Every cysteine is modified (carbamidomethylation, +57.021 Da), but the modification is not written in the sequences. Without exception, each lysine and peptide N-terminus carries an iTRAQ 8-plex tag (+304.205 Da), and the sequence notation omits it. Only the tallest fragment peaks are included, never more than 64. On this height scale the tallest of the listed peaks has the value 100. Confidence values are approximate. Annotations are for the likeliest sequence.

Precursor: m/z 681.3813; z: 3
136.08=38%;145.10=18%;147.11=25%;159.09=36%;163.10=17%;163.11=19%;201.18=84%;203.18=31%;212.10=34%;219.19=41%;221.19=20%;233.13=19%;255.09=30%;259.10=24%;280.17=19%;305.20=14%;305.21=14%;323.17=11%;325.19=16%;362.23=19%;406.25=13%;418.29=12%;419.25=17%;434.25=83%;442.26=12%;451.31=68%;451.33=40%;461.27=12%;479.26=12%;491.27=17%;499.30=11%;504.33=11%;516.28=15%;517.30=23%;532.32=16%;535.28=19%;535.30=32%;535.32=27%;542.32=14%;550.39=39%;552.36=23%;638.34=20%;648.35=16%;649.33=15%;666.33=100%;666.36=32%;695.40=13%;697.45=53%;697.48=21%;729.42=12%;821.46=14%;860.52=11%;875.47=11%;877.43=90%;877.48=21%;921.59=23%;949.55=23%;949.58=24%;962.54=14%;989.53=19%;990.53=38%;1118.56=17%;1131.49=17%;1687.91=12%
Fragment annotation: 451.33 y1, 550.39 y2, 697.45 y3, 434.25 b1, 535.30 b2, 666.33 b3, 877.43 b5, 990.53 b6, 517.30 b2-H2O, 406.25 a1, 638.34 a3, 325.19 PNI internal, 305.21 cleaved tag
Candidate peptides:
#1 ETMPNIQQVFVK - 0.99
Modified residues: only the fixed ones | Molecular formula: C78[13C]14H152N22[15N]2O25S | Bonds covered: 8 of 11 | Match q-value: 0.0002 | Observed mass: 2041.122 Da

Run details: Taxon: Arachis hypogaea. Proteins were subjected to digestion with trypsin. Which instrument? TripleTOF 5600.